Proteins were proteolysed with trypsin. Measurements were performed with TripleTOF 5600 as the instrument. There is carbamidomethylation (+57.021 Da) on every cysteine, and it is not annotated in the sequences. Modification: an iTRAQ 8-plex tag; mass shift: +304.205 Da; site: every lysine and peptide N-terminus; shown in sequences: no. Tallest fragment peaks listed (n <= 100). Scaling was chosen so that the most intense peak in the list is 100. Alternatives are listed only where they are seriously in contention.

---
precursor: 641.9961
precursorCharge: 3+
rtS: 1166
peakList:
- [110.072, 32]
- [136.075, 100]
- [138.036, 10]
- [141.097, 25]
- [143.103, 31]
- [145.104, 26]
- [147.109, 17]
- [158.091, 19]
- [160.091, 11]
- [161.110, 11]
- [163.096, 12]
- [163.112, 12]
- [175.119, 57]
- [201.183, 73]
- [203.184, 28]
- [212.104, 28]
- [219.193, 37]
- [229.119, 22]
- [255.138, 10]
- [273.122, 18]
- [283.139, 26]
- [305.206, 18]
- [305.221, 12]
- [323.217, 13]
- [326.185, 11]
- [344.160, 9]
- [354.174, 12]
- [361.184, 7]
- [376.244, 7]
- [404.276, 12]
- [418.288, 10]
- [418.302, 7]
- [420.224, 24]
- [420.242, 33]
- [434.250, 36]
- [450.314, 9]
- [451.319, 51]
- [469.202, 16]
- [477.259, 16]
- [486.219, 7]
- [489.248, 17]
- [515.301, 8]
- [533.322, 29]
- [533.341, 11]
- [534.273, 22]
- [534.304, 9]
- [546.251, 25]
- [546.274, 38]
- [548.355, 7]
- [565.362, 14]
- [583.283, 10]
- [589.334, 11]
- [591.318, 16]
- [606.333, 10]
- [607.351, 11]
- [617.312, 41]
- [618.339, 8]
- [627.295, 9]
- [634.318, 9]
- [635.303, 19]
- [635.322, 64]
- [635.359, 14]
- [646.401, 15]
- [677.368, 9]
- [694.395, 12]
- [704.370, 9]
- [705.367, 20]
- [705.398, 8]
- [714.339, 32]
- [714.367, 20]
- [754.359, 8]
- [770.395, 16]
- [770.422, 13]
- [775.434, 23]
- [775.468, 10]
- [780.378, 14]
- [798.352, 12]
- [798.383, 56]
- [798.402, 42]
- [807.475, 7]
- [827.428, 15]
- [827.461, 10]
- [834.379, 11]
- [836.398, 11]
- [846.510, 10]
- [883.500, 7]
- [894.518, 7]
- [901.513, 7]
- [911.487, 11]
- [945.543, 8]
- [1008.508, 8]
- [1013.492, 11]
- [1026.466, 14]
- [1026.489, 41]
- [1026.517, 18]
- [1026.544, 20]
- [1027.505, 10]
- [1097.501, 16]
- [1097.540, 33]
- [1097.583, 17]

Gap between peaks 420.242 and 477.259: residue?
With a residue mass of 57.021, glycine (G) matches the gap of 57.017.

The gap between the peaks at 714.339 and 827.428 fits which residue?
The two peaks differ by 113.089; this matches leucine or isoleucine (L/I), residue mass 113.084.

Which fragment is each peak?
175.12 y1 +R; 361.18 y3 +AD; 489.25 y5 +GA; 714.34 y8 +APG; 827.43 y9 +I; 1013.49 y11 +DA; 420.24 b1 +D; 477.26 b2 +G; 534.27 b3 +G; 635.32 b4 +T; 798.40 b5 +Y; 911.49 b6 +I; 1026.52 b7 +D; 1097.54 b8 +A; 158.09 y1-NH3; 273.12 y2-NH3; 344.16 y3-NH3; 617.31 b4-H2O; 780.38 b5-H2O; 1008.51 b7-H2O; 770.40 a5; 212.10 int PGG; 283.14 int APGG; 354.17 int PGGAA; 469.20 int PGGAAD; 136.08 immonium Y

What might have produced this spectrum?
1. DGGTYIDAIAPGGAADR: high

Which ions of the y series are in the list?
y1, y3, y5, y8, y9 and y11.

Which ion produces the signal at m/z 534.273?
The peak at m/z 534.273 belongs to b3, i.e. the first 3 residues (DGG), charge 1+.